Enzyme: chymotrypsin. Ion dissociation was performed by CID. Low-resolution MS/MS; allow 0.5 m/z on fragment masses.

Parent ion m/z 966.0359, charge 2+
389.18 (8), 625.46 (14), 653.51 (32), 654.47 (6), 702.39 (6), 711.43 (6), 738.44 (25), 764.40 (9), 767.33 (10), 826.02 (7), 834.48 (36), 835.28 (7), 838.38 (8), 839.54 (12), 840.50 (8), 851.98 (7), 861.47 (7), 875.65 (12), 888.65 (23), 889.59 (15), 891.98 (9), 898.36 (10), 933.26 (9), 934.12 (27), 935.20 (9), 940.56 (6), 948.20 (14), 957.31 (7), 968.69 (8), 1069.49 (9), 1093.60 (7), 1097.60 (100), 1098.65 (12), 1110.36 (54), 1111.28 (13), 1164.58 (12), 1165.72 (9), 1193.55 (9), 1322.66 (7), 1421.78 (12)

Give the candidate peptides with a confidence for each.
RIQNILTEEPKVTQVY, 0.99

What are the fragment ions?
ion	m/z
b9	1097.60
y7	834.48
b6	738.44
b5	625.46
b7	839.54
b12	1421.78
b9+i	1098.65
b15^2	875.65
y13^2	767.33
y10	1193.55
b8	968.69
b7+i	840.50
b11	1322.66
b14^2	826.02
a8	940.56
b12^2	711.43

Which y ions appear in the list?
y7, y10 and y13.

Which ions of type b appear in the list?
b5, b6, b7, b8, b9, b11, b12, b14 and b15.